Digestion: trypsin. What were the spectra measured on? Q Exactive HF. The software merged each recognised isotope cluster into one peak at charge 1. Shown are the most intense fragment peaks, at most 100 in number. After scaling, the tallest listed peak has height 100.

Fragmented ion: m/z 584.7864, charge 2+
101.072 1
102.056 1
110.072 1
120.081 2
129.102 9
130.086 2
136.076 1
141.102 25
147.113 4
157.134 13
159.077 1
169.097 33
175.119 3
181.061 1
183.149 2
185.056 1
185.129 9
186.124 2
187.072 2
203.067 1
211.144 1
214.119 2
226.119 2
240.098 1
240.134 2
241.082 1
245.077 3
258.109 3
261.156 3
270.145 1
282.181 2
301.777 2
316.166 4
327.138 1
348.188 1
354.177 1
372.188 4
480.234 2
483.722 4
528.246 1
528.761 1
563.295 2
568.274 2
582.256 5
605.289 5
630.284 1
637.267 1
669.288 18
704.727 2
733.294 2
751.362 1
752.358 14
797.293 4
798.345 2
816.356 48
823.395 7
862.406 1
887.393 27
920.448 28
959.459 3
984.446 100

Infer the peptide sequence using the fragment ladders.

The precursor ion at m/z 584.7864 carries charge 2+, so its neutral mass is 1167.558 Da.

Reading from the C-terminal end, the y series starts at water plus a proton (19.018):
y1 147.113: +128.095 = K
y2 261.156: +114.043 = N
y3 348.188: +87.032 = S
y5 582.256: +234.068 = possibly M(+15.99) + S (order not shown)
y6 669.288: +87.032 = S
y7 816.356: +147.068 = F
y8 887.393: +71.037 = A
y9 984.446: +97.053 = P
Taking the last y ion from MH+ leaves 184.12 = possibly A + L/I (order not shown)

The b series goes from the N-terminus, and its starting value is a proton (1.007):
b2 185.129: +184.122 = possibly A + L/I (order not shown)
b3 282.181: +97.052 = P

The steps fix <gap 184.122>PAFS<gap 234.068>SNK, where a mass stands for residues that they leave open.

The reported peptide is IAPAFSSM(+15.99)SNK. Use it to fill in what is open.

184.122 Da is IA, whose residues add up to 184.121.
234.068 Da is SM(+15.99), whose residues add up to 234.067.
Total: 1167.559 Da calculated, 1167.558 Da from the precursor.

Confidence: near certain
Interpreted peaks: y1 = 147.113 | y2 = 261.156 | y3 = 348.188 | y5 = 582.256 | y6 = 669.288 | y7 = 816.356 | y8 = 887.393 | y9 = 984.446 | y10^2 = 528.246 | b2 = 185.129 | b3 = 282.181 | y1-H2O = 129.102 | y1-NH3 = 130.086 | y6-CH4SO = 605.289 | y7-CH4SO = 752.358 | y7-H2O = 798.345 | y8-CH4SO = 823.395 | y9-CH4SO = 920.448 | y9-H2O^2 = 483.722 | a2 = 157.134 | int. AP-CO = 141.102 | int. AP = 169.097 | int. APA = 240.134 | int. PAF = 316.166 | int. PAFSSM(+15.99) = 637.267 | F immonium = 120.081